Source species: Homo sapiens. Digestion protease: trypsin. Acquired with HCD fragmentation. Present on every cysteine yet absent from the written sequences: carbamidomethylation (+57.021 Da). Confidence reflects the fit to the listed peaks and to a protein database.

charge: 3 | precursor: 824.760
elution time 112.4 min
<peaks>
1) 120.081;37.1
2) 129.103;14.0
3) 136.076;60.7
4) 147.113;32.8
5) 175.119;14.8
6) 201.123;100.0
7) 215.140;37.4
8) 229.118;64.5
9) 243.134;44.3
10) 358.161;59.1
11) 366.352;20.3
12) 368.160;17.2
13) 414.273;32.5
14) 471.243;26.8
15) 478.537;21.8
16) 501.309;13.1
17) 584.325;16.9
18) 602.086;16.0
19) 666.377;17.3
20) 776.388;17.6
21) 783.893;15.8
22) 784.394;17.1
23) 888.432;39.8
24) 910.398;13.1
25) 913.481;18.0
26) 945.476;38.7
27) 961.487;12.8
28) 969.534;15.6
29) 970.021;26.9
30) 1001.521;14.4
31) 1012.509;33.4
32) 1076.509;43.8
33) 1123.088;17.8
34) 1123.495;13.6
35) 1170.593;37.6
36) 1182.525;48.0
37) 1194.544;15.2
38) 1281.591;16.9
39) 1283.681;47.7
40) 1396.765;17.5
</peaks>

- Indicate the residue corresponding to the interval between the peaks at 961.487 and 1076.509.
  Difference 115.022, in line with aspartate (D) (residue mass 115.027).

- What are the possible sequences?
  * DLELLLDRSDLIDQM(ox)NASGPIK (very high, 99%)

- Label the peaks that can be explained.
  - 129.103: y1-H2O
- 147.113: y1
- 201.123: a2
- 215.140: internal LE-CO
- 229.118: b2
- 243.134: internal LE
- 358.161: b3
- 414.273: y4
- 471.243: b4
- 501.309: y5
- 584.325: b5
- 888.432: y16²⁺
- 961.487: y9
- 1001.521: y18²⁺
- 1012.509: y10-CH4SO
- 1076.509: y10
- 1170.593: b10
- 1283.681: b11
- 1396.765: b12

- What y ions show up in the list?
  y1, y4, y5, y9, y10, y16 and y18.

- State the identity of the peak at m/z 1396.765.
  m/z 1396.765: b12, the first 12 residues (DLELLLDRSDLI), charge 1+.

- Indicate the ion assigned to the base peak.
  Identity of m/z 201.123: a2 - the first 2 residues (DL), charge 1+, minus CO.